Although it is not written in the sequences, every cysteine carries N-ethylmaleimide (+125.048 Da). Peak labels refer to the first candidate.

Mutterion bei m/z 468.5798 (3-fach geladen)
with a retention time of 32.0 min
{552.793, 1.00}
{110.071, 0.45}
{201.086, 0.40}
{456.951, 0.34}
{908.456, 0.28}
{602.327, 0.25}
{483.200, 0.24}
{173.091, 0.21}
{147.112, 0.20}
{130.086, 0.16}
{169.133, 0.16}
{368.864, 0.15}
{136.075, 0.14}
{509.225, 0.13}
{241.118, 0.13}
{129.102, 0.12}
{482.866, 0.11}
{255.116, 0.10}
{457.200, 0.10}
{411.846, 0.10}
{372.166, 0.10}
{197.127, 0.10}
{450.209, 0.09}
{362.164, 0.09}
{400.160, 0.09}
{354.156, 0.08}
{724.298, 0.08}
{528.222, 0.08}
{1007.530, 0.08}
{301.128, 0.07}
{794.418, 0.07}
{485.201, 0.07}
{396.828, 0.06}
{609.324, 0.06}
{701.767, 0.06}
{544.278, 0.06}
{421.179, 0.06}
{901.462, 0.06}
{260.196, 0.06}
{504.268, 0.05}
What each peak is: 147.112 y1 +K, 794.418 y6, 908.456 y7 +N, 1007.530 y8 +V, 504.268 y8²⁺, 552.793 y9²⁺ +P, 368.864 y9³⁺, 602.327 y10²⁺ +V, 201.086 b2 +AE, 129.102 y1-H2O, 130.086 y1-NH3, 544.278 y9-NH3²⁺, 173.091 a2, 169.133 internal VP-CO, 197.127 internal VP
Possible sequences:
1. AEVPVNSEQFRK | 0.99
Modifications: none | Chemical formula: C61H98N18O20 | Bonds covered: 6 of 11 | Order taken from the database: A1-E2, S7-R11

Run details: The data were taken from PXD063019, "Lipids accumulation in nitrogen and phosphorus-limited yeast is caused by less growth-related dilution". Species listed for the study: Yarrowia lipolytica and Rhodotorula toruloides. Conditions of this sample: strain: IFO0880; material: cells; method: label-free data-dependent acquisition, Orbitrap Fusion Lumos. Protease used: trypsin. Fragmentation by HCD.